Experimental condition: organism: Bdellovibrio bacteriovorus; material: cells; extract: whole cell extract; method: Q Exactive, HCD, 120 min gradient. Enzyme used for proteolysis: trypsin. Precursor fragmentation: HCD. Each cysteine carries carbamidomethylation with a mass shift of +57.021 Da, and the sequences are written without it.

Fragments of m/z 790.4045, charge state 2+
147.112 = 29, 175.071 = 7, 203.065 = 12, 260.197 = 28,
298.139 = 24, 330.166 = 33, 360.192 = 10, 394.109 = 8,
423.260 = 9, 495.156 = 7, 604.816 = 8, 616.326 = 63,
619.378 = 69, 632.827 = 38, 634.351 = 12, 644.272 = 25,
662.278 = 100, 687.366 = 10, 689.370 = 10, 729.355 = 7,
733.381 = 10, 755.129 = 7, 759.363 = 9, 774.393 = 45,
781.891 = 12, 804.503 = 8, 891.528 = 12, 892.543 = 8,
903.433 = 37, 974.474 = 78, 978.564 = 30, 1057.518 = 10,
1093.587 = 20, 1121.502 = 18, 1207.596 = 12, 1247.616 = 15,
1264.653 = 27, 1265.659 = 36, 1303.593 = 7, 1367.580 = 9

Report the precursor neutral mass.
The expression (m/z − 1.00728) × 2 evaluates to 1578.794 Da.

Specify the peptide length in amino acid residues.
Its length is 15 residues.

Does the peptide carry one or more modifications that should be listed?
None.

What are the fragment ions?
147.112 = y1 +K; 260.197 = y2 +L; 423.260 = y3 +Y; 619.378 = y5 +PV; 804.503 = y7 +GK; 891.528 = y8 +S; 978.564 = y9 +S; 1093.587 = y10 +D; 1264.653 = y12 +GN; 632.827 = y12++; 689.370 = y13++ +L; 203.065 = b2 +DS; 1247.616 = y12-NH3; 298.139 = b3-H2O; 1303.593 = b13-NH3; 175.071 = a2; 781.891 = prec-NH3++; 360.192 = internal PVY; 1265.659 = y12 13C

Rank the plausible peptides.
{"DSLGNDSSGKPVYLK": "confident, 99%"}
Another precursor seems to contribute: ITDM[Oxidation]MAESAPTAAEK (2+, m/z 791.36): 330.166 = b3; 616.326 = y6; 687.366 = y7; 774.393 = y8; 974.474 = y10; 1367.580 = y13